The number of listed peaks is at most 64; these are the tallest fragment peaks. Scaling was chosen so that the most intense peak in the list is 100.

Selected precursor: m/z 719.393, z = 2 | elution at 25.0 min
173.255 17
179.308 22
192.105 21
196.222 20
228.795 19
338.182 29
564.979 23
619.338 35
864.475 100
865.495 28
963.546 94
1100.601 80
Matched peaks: 864.475 -> y8, 963.546 -> y9 +V, 1100.601 -> y10 +H, 619.338 -> y11 2+ +H, 338.182 -> b3 +VTH
Proposed peptide: VTHHVTSSVTTLR
Assignment confidence: 90%
Modifications: none | Molecular formula: C61H104N20O20 | Explained intensity: 70% | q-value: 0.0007 | Precursor neutral mass: 1436.771 Da | Stretches of unproven order: V1-T2, T6-R13

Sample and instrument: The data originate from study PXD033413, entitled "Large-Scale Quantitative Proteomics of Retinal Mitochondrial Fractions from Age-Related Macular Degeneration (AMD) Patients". Source species: Homo sapiens. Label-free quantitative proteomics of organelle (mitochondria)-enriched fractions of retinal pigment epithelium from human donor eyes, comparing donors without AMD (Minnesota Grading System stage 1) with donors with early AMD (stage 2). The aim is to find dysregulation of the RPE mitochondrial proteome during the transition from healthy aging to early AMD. Experimental condition: material: retinal pigment epithelium, organelle-enriched fraction; clinical group: early AMD (Minnesota Grading System stage 2). The sample was digested using trypsin. MS/MS acquired on Orbitrap Fusion Lumos.